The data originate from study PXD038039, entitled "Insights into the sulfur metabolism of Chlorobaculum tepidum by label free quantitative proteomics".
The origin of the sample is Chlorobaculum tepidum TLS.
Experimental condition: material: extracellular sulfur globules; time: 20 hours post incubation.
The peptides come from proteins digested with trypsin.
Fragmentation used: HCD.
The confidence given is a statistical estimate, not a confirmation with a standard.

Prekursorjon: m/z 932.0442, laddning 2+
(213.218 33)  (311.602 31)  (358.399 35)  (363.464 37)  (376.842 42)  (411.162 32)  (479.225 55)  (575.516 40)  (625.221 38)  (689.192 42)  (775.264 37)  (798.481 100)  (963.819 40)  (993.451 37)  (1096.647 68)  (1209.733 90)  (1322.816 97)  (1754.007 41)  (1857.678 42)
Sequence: NGANALLINALPVGLSAVR 0.60
Peaks accounted for: 798.481: y8, 1322.816: y13, 1209.733: y12, 1096.647: y11, 411.162: b5-17